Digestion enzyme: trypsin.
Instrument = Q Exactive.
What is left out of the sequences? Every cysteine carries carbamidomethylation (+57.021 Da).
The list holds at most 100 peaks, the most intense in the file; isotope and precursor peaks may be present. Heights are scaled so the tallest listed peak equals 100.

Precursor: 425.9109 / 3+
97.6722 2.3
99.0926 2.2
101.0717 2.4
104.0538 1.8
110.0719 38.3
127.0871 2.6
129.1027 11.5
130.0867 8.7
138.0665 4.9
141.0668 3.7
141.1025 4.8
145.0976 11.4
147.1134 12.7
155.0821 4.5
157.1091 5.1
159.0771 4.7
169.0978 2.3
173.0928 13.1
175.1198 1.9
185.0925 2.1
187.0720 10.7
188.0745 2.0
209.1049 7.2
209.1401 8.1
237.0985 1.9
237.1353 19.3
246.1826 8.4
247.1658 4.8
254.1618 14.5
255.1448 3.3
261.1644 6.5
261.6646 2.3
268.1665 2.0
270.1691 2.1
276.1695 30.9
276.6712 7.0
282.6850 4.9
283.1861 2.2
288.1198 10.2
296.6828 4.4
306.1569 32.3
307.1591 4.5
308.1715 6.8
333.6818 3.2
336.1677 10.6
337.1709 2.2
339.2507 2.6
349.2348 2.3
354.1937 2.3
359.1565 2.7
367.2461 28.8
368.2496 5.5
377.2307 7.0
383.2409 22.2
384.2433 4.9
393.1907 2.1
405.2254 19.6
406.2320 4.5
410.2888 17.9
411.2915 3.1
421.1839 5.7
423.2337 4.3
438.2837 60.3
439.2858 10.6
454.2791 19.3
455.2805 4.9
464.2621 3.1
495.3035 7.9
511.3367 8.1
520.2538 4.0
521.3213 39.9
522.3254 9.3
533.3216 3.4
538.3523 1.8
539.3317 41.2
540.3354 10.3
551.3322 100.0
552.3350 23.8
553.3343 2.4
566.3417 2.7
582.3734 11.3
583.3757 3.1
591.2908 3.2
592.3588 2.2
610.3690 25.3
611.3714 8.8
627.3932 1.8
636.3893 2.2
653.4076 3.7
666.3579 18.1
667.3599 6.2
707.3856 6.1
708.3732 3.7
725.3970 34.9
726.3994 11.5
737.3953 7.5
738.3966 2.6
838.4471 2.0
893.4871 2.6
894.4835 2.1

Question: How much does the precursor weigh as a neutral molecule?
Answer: Computed: 1274.711 Da. Method: (m/z − 1.00728) × 3.

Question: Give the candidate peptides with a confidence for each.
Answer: RPLATADPAHVK
Probability: 99%

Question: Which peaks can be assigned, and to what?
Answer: 110.0719 Imm-H, 129.1027 y1-H2O, 130.0867 y1-NH3, 141.1025 int. PA-CO, 145.0976 int. AT-CO, 147.1134 y1, 155.0821 int. AT-H2O, 159.0771 int. AD-CO, 169.0978 int. PA, 173.0928 int. AT, 175.1198 b3-H2O++, 187.0720 int. AD, 188.0745 int. AD isotope, 209.1049 int. AH, 237.1353 b2-NH3, 246.1826 y2, 254.1618 b2, 261.1644 b5-H2O++, 261.6646 b5-H2O++ isotope, 270.1691 b5++, 276.1695 y5++, 276.6712 y5++ isotope, 288.1198 int. TAD, 296.6828 b6-H2O++, 306.1569 int. PAH, 307.1591 int. PAH isotope, 308.1715 int. AHV, 333.6818 y6++, 339.2507 a3, 349.2348 b3-H2O, 354.1937 b7-H2O++, 359.1565 int. ATAD, 367.2461 b3, 368.2496 b3 isotope, 383.2409 y3, 384.2433 y3 isotope, 405.2254 int. PAHV, 406.2320 int. PAHV isotope, 410.2888 a4, 411.2915 a4 isotope, 421.1839 int. DPAH, 438.2837 b4, 439.2858 b4 isotope, 454.2791 y4, 455.2805 y4 isotope, 511.3367 a5, 521.3213 b5-H2O, 522.3254 b5-H2O isotope, 539.3317 b5, 540.3354 b5 isotope, 551.3322 y5, 552.3350 y5 isotope, 553.3343 y5 2nd isotope, 582.3734 a6, 583.3757 a6 isotope, 592.3588 b6-H2O, 610.3690 b6, 611.3714 b6 isotope, 666.3579 y6, 667.3599 y6 isotope, 707.3856 b7-H2O, 708.3732 b7-NH3, 725.3970 b7, 726.3994 b7 isotope, 737.3953 y7, 738.3966 y7 isotope, 838.4471 y8, 893.4871 b9, 894.4835 b9 isotope